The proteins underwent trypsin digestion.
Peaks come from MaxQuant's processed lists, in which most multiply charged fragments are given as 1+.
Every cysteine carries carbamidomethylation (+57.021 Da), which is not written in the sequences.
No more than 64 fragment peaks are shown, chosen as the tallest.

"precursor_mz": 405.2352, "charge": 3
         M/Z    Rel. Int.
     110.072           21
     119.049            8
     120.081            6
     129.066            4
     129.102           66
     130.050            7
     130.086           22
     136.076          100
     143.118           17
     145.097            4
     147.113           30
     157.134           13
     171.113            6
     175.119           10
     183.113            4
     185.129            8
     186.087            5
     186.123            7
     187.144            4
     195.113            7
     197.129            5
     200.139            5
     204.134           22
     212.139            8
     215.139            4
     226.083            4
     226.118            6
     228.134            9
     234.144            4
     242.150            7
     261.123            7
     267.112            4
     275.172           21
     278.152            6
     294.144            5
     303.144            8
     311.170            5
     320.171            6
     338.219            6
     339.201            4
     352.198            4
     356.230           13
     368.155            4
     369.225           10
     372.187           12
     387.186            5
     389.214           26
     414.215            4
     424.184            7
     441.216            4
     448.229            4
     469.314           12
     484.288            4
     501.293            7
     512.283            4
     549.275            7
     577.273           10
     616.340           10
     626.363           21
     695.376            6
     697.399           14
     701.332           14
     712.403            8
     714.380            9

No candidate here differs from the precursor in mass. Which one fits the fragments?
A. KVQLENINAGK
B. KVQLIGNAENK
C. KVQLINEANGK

A - KVQLENINAGK. Ion matches (b and y): 9 for A, 3 for B and 6 for C.

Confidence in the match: 99%
Matched peaks:
| m/z | ion |
|---|---|
| 129.102 | y1-H2O |
| 130.086 | y1-NH3 |
| 147.113 | y1 |
| 186.123 | y2-H2O |
| 195.113 | y4++ |
| 204.134 | y2 |
| 275.172 | y3 |
| 338.219 | b3-H2O |
| 339.201 | b3-NH3 |
| 356.230 | b3 |
| 372.187 | y4-NH3 |
| 389.214 | y4 |
| 469.314 | b4 |
| 616.340 | y6 |
| 695.376 | b6-NH3 |
| 712.403 | b6 |